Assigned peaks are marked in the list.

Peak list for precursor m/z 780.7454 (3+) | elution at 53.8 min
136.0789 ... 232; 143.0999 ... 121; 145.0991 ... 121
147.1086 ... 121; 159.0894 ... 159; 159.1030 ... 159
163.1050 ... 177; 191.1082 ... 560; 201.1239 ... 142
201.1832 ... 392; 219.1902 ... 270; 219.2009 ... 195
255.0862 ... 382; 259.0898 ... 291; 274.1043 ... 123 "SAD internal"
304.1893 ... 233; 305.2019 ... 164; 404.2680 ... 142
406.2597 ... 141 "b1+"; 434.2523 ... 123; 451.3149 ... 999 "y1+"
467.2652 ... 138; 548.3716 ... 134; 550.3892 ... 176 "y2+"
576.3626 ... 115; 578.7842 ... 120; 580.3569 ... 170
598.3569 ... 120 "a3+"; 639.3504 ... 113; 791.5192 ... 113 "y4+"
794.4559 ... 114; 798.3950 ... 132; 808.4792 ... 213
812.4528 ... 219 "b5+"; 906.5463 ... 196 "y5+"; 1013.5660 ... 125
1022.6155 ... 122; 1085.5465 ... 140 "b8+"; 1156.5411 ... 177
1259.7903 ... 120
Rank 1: [iTRAQ8plex]-TGYSVSADAMFDIQVK[iTRAQ8plex] (highly likely)
Mods: an iTRAQ 8-plex tag on the N-terminus and an iTRAQ 8-plex tag on K16; Elemental formula: C90[13C]14H166N24[15N]2O32S; Theoretical neutral mass: 2339.2293 Da; Backbone bonds with an ion: 7 of 15; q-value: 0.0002; Observed mass: 2339.214 Da; Residues the ladder does not order: G2-V5, S6-D8, A9-F11, I13-Q14

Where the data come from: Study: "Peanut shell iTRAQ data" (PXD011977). Species of origin: Arachis hypogaea. Sample details: run type: fraction series; material: shell; extract: high-pH reversed-phase peptide fraction; itraq channels: mixed treatment conditions. Digested with trypsin. Which instrument? TripleTOF 5600.